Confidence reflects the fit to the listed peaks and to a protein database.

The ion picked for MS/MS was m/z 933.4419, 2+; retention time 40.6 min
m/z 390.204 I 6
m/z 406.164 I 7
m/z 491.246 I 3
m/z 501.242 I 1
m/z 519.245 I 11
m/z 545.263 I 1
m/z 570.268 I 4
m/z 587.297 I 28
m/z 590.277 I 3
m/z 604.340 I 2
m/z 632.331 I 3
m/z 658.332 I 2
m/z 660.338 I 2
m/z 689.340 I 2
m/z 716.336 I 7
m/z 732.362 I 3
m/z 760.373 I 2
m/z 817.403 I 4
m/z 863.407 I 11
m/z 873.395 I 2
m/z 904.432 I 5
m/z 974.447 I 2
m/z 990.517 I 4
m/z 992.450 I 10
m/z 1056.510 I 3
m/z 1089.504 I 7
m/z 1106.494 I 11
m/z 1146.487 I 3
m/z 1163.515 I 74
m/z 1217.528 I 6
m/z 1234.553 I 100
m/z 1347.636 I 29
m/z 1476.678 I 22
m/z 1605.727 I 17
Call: LFEEIAGNEFEPWER (confidence 0.99)
Mods: none
Calculated mass: 1864.8632 Da
Error: +3.3 ppm
Cleavages seen: 10 of 14
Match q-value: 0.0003
Protein match: Protein ADP-ribosyltransferase PARP3 (PARP3, Q9FK91)
Residues whose order the peaks leave open: L1-F2, P12-R15
Annotation: 390.20 is b3; 406.16 is internal FEE; 519.25 is b4; 570.27 is y4-17; 587.30 is y4; 604.34 is a5; 632.33 is b5; 716.34 is y5; 863.41 is y6; 974.45 is y7-18; 992.45 is y7; 1106.49 is y8; 1146.49 is y9-17; 1163.52 is y9; 1217.53 is y10-17; 1234.55 is y10; 1347.64 is y11; 1476.68 is y12; 1605.73 is y13
Further peaks fit a co-eluting peptide: SGPFGQIFRPDNFVFGQSGAGNNWAK, charge 3, m/z 933.46; its peaks: 689.34 is y6; 760.37 is y7; 817.40 is y8; 904.43 is y9; 990.52 is b9; 1089.50 is y11

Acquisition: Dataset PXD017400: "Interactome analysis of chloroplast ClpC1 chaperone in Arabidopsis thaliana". Source species: Arabidopsis thaliana. Recorded for this sample: material: rosette leaf, StrepTactin affinity eluate. The sample was digested using trypsin. MS/MS acquired on Q Exactive.